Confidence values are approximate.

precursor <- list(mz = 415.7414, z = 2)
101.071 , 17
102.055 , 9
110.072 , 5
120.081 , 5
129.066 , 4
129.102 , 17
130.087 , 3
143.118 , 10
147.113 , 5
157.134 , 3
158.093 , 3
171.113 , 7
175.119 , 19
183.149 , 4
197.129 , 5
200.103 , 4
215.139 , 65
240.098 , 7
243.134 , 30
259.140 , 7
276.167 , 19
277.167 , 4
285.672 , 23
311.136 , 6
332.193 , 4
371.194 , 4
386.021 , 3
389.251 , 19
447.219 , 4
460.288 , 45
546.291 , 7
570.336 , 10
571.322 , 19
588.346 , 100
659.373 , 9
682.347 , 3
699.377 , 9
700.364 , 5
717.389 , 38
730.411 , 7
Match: LEQALTR - 99%
Calculated monoisotopic mass: 829.4658 Da | Precursor error: +3.0 ppm | Bond coverage: 6 of 6 | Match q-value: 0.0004
Annotated peaks:
m/z 588.346: y5
m/z 215.139: a2
m/z 460.288: y4
m/z 717.389: y6
m/z 243.134: b2
m/z 285.672: y5-H2O++
m/z 175.119: y1
m/z 571.322: y5-NH3
m/z 389.251: y3
m/z 276.167: y2
m/z 101.071: imm(Q)
m/z 570.336: y5-H2O
m/z 699.377: y6-H2O
m/z 102.055: imm(E)
m/z 259.140: y2-NH3
m/z 700.364: y6-NH3
m/z 371.194: b3
m/z 200.103: int QA
m/z 158.093: y1-NH3

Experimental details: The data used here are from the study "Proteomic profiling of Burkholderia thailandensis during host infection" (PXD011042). Species in the dataset: Homo sapiens and Burkholderia thailandensis. Click reaction with biotin-alkyne and streptavidin enrichment; short SDS-PAGE lane cut into 10 bands, in-gel trypsin digestion; nanoLC C18 coupled to Q Exactive, data-dependent top-15, label-free spectral counting. Conditions of this sample: extract: total lysate (input); fraction: gel band 10. The protein sample was treated with trypsin for digestion. MS/MS acquired on Q Exactive.